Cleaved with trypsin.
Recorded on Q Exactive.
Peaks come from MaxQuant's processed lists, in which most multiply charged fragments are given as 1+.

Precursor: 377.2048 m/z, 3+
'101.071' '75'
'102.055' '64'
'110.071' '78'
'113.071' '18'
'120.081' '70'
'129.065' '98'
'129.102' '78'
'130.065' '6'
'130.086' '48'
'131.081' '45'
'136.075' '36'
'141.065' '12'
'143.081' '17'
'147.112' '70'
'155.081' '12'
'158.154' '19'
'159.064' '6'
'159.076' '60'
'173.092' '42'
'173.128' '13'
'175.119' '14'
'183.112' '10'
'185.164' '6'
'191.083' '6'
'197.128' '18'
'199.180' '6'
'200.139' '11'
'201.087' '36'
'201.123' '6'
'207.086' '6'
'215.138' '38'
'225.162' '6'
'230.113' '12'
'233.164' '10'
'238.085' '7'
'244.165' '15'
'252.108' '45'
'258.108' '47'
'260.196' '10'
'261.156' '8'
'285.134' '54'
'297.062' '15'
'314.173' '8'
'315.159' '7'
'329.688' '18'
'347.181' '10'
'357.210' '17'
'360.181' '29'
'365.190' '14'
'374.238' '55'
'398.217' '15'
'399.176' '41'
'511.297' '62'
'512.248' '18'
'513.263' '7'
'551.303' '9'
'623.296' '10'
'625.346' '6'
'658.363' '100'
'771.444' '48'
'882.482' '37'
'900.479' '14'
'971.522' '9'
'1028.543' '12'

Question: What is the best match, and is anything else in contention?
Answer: TGAEIFHNLK (firm)

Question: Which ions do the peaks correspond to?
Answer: 101.07 -> int GA-CO, 102.06 -> Imm-E, 110.07 -> Imm-H, 120.08 -> Imm-F, 129.07 -> int GA, 129.10 -> y1-H2O, 130.09 -> y1-NH3, 131.08 -> a2, 141.07 -> b2-H2O, 147.11 -> y1, 159.08 -> b2, 173.09 -> int AE-CO, 201.09 -> int AE, 230.11 -> b3, 252.11 -> int HN, 258.11 -> int GAE, 260.20 -> y2, 285.13 -> int FH, 314.17 -> int AEI, 329.69 -> y5++, 357.21 -> y3-NH3, 365.19 -> int HNL, 374.24 -> y3, 398.22 -> int IFH, 399.18 -> int FHN, 511.30 -> y4, 658.36 -> y5, 771.44 -> y6, 882.48 -> y7-H2O, 900.48 -> y7, 971.52 -> y8, 1028.54 -> y9

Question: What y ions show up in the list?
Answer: y1, y2, y3, y4, y5, y6, y7, y8 and y9.

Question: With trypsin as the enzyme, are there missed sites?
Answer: The peptide contains none.